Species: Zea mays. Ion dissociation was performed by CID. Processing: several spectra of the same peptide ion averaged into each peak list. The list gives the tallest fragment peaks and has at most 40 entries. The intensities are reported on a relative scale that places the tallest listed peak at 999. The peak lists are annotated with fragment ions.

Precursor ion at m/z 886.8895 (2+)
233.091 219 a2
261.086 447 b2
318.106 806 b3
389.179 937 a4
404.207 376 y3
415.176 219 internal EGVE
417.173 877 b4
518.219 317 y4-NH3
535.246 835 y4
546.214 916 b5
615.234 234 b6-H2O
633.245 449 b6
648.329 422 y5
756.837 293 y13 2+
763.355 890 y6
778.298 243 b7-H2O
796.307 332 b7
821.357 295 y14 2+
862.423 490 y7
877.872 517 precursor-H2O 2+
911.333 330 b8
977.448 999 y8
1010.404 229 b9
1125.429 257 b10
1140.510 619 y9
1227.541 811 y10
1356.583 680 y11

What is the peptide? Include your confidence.
MEGVESYDVDIMEQK [very strong]

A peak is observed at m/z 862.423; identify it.
Assignment for m/z 862.423: y7, i.e. the last 7 residues (VDIMEQK), charge 1+.

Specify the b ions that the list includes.
b2, b3, b4, b5, b6, b7, b8, b9 and b10.

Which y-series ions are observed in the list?
y3, y4, y5, y6, y7, y8, y9, y10, y11, y13 and y14.

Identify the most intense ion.
m/z 977.448 is assigned as y8, that is, the last 8 residues (DVDIMEQK), charge 1+.